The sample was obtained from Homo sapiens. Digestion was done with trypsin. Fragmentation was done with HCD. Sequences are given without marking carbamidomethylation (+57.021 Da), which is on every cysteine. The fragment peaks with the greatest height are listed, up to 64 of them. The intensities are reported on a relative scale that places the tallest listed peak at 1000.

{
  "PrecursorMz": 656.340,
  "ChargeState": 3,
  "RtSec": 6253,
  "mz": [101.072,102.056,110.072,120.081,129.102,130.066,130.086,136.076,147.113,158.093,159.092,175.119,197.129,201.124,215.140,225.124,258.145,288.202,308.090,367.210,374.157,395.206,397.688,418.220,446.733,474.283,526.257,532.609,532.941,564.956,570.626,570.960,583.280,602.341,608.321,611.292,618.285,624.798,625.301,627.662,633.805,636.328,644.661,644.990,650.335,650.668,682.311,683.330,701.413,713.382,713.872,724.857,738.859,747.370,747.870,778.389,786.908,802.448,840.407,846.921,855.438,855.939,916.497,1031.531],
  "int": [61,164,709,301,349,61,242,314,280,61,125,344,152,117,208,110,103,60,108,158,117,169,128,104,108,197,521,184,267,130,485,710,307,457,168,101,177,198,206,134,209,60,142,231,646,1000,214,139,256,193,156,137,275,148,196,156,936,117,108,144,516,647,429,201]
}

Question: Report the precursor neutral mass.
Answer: Applying (m/z − 1.00728) × 3 yields 1965.998 Da.

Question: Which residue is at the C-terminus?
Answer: Arginine (R)

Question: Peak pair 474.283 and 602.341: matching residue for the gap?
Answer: Gap of 128.058 observed, consistent with residue mass 128.059 for glutamine (Q).

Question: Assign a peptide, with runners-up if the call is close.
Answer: {"SGLHFRHTDNTVQWLR": "99%"}

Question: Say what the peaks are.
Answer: Q immonium (101.07) | H immonium (110.07) | F immonium (120.08) | y1-NH3 (158.09) | W immonium (159.09) | y1 (175.12) | internal TV (201.12) | b3 (258.15) | y2 (288.20) | a4 (367.21) | b4 (395.21) | b7^2+ (418.22) | y3 (474.28) | b9^2+ (526.26) | y13^3+ (570.63) | y13^3+ M+1 (570.96) | b10^2+ (583.28) | y4 (602.34) | y14^3+ (608.32) | b11-H2O^2+ (624.80) | b11-H2O^2+ M+1 (625.30) | b11^2+ (633.81) | parent-H2O^3+ (650.34) | parent-NH3^3+ (650.67) | b12^2+ (683.33) | y5 (701.41) | y11^2+ (713.38) | b13-NH3^2+ (738.86) | b13^2+ (747.37) | b13^2+ M+1 (747.87) | y12-NH3^2+ (778.39) | y12^2+ (786.91) | y6 (802.45) | b14^2+ (840.41) | y13-NH3^2+ (846.92) | y13^2+ (855.44) | y13^2+ M+1 (855.94) | y7 (916.50) | y8 (1031.53)